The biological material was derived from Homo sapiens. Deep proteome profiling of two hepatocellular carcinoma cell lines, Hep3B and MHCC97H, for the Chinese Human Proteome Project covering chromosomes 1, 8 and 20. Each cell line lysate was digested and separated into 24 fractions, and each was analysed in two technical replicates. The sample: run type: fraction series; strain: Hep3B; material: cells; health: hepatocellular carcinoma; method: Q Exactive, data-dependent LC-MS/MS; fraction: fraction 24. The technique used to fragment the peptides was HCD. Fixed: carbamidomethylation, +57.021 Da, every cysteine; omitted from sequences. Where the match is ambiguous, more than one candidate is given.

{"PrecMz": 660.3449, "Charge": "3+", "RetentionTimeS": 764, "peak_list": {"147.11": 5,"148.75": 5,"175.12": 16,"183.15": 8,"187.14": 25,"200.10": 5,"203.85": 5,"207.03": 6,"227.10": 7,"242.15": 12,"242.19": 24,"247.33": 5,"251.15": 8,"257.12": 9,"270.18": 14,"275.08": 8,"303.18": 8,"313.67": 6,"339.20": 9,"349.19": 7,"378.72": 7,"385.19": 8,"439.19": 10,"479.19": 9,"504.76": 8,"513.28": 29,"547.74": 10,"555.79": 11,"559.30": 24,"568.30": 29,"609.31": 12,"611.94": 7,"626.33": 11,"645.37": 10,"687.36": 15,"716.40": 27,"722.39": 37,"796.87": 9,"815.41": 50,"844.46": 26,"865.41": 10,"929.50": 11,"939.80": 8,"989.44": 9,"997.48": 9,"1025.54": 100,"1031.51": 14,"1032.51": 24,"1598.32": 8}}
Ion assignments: 175.12 y1 +R, 303.18 y2 +Q, 559.30 y4 +QQ, 687.36 y5 +Q, 815.41 y6 +Q, 1025.54 y8 +PL, 513.28 y8²⁺, 242.15 b2 +LQ, 626.33 b5 +QQQ, 504.76 y8-NH3²⁺, 609.31 b5-NH3, 200.10 int QA, 257.12 int QQ, 385.19 int QQQ
Best candidate: LQQQQAQQPLQQQQQR via the M+1 peak
Confidence: 0.90
Close rivals: none in contention
Modified residues: none | Molecular formula: C81H136N30O28 | Calculated mass: 1977.0140 Da | Bond coverage: 8 of 15 | Species: Homo sapiens | Neutral mass: 1978.013 Da (M+1 peak) | Order not shown by the fragments: L1-Q2, A6-Q8, P9-L10